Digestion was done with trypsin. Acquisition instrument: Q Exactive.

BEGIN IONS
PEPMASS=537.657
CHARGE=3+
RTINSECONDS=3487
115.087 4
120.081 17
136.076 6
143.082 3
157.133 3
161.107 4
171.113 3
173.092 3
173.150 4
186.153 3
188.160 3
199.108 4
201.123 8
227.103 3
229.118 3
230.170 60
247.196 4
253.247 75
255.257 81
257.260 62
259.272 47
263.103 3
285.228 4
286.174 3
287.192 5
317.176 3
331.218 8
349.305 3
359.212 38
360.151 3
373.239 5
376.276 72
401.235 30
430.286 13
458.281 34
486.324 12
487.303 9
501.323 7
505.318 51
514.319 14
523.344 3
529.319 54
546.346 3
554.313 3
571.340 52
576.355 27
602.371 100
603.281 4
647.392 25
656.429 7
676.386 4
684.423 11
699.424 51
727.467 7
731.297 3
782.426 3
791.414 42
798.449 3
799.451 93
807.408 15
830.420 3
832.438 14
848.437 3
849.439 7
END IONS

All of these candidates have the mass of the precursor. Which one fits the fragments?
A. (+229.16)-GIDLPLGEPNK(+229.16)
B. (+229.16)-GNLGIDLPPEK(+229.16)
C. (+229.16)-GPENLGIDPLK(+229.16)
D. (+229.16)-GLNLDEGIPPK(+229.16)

Option B: (+229.16)-GNLGIDLPPEK(+229.16). The number of matched b and y ions is 2 for A, 10 for B, 2 for C and 3 for D.

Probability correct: 0.99
Peak labels:
376.276,y1+
505.318,y2+
602.371,y3+
699.424,y4+
287.192,b1+
401.235,b2+
514.319,b3+
571.340,b4+
684.423,b5+
799.451,b6+
487.303,y2-H2O+
554.313,b4-NH3+
782.426,b6-NH3+
373.239,a2+
486.324,a3+
656.429,a5+
171.113,int(LG)
199.108,int(PE-CO)
201.123,int(ID-CO)
227.103,int(PE)
229.118,int(ID)
230.170,tag ion